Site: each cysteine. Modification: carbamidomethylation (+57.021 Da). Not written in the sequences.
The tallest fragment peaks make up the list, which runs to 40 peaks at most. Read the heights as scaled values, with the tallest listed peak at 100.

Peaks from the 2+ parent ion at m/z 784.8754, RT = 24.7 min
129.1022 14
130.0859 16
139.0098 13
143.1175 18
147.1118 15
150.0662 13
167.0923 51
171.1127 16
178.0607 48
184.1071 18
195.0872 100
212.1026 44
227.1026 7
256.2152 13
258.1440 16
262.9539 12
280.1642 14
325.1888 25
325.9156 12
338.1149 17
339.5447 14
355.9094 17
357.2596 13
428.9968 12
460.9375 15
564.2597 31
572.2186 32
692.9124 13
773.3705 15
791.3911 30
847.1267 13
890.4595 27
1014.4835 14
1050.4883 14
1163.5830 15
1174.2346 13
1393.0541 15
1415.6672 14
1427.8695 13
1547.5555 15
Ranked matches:
- GHPNLCVQVNSSEK (0.99)
Error: -3.2 ppm; Bonds covered: 7 of 13; Measured neutral mass: 1567.736 Da
Explained peaks:
* 195.0872 = b2
* 167.0923 = a2
* 564.2597 = y5
* 791.3911 = y7
* 890.4595 = y8
* 325.1888 = int(PNL)
* 258.1440 = y2-H2O
* 130.0859 = y1-NH3
* 773.3705 = y7-H2O
* 1163.5830 = y10
* 147.1118 = y1
* 1050.4883 = y9
* 129.1022 = y1-H2O

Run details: Experimental condition: run type: standard. Fragmentation was carried out by HCD. The peptides are synthetic standards.